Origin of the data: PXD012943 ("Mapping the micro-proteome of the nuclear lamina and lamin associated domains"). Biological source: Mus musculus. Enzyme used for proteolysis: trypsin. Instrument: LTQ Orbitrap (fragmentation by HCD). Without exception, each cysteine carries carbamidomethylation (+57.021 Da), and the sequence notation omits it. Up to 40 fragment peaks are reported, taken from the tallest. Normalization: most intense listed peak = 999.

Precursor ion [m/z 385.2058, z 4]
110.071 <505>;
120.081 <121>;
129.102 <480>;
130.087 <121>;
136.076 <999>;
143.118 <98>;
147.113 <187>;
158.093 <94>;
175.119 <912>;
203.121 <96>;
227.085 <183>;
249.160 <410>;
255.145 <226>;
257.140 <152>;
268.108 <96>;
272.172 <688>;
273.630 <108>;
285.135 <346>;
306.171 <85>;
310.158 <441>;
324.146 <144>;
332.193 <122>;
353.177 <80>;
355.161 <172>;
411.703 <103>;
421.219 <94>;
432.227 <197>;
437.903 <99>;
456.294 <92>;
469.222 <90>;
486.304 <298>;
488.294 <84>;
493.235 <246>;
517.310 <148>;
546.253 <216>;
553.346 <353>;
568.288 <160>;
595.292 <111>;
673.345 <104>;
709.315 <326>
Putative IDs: {"YIYHRHDPALPR": "fairly high"}
Chemical formula: C71H104N22O17; Precursor mass error: -0.6 ppm; Matched intensity: 52%; From protein: Nucleoporin NUP188 (Nup188, Q6ZQH8); Residues: 858-869; Species: Mus musculus
Ions assigned: 175.119 [y1], 272.172 [y2], 456.294 [y4], 553.346 [y5], 421.219 [y10(3+)], 493.235 [b7(2+)], 158.093 [y1-NH3], 255.145 [y2-NH3], 673.345 [b11-H2O(2+)], 249.160 [a2], 546.253 [int(HRHD)], 110.071 [imm. H], 136.076 [imm. Y]